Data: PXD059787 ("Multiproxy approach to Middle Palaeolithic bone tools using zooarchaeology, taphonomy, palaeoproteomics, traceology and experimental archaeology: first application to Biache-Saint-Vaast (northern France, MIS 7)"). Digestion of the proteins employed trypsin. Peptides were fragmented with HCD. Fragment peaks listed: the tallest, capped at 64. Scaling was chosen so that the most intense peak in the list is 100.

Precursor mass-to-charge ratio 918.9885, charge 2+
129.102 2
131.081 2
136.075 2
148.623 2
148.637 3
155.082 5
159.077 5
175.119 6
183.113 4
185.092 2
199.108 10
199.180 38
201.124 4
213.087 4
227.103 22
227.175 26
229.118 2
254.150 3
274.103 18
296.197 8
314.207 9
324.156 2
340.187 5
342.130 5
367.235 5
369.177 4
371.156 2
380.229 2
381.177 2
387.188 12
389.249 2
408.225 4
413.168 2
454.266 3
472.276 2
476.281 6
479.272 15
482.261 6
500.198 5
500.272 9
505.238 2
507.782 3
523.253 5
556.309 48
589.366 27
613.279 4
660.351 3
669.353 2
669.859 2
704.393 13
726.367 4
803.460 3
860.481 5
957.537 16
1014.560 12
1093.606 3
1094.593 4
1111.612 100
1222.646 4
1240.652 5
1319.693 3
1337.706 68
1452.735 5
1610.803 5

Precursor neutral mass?
The calculation (m/z − 1.00728) × 2 returns 1835.962 Da.

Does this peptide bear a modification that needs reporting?
The answer is no.

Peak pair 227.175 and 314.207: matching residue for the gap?
The observed gap, 87.032, agrees with the residue mass of serine (S), 87.032.

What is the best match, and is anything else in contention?
LLSADPEPGPGVDLSTLR, probability 99%

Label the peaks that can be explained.
131.081 = int SA-CO, 155.082 = int PG, 159.077 = int SA, 175.119 = y1, 183.113 = int LS-H2O, 185.092 = int DP-CO, 199.108 = int PE-CO, 199.180 = a2, 201.124 = int LS, 213.087 = int DP, 227.103 = int PE, 227.175 = b2, 229.118 = int DL, 254.150 = int PGV, 274.103 = int SAD, 296.197 = b3-H2O, 314.207 = b3, 324.156 = int PEP, 342.130 = int DPE, 367.235 = b4-H2O, 369.177 = int PGVD, 371.156 = int SADP, 381.177 = int PEPG, 387.188 = int LSAD, 389.249 = y3, 408.225 = int PGPGV, 413.168 = int ADPE, 472.276 = a5, 476.281 = y4, 479.272 = y9^2, 482.261 = b5-H2O, 500.272 = b5, 507.782 = y10^2, 523.253 = int PGPGVD, 556.309 = y11^2, 589.366 = y5, 660.351 = y13-H2O^2, 669.353 = y13^2, 669.859 = y13^2+i, 704.393 = y6, 726.367 = b7, 803.460 = y7, 860.481 = y8, 957.537 = y9, 1014.560 = y10, 1093.606 = y11-H2O, 1094.593 = y11-NH3, 1111.612 = y11, 1222.646 = y12-H2O, 1240.652 = y12, 1319.693 = y13-H2O, 1337.706 = y13, 1452.735 = y14, 1610.803 = y16

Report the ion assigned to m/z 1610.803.
m/z 1610.803: y16, the last 16 residues (SADPEPGPGVDLSTLR), charge 1+.

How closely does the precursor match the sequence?
The computed m/z is 918.9887; the error is therefore -0.2 ppm.

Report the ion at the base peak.
What appears at m/z 1111.612 is y11, namely the last 11 residues (PGPGVDLSTLR), charge 1+.

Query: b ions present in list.
b2, b3, b5 and b7.